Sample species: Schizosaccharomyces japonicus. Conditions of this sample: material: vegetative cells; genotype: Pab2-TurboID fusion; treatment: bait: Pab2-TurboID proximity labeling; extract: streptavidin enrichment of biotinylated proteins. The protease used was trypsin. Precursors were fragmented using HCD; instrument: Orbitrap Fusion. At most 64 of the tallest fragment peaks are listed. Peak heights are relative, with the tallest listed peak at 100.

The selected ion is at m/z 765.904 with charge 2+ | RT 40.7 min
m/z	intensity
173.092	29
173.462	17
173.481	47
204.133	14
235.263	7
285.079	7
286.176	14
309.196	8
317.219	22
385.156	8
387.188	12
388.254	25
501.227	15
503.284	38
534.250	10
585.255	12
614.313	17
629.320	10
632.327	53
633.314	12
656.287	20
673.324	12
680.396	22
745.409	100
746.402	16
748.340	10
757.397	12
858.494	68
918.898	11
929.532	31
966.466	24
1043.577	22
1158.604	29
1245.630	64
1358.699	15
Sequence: TALSDNAIIEN[Deamidated]ALGK
Match confidence: 0.99
Could also be: -
PTMs: deamidation on N11 | Chemical formula: C65H111N17O25 | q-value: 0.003 | Observed mass: 1529.793 Da | Order taken from the database: T1-A2, G14-K15
Assigned peaks:
173.092 b2
204.133 y2
286.176 b3
317.219 y3
387.188 internal ALSD
388.254 y4
503.284 y5
585.255 b6-17
614.313 y6-18
632.327 y6
656.287 b7-17
673.324 b7
745.409 y7
757.397 precursor-17^2
858.494 y8
929.532 y9
1043.577 y10
1158.604 y11
1245.630 y12
1358.699 y13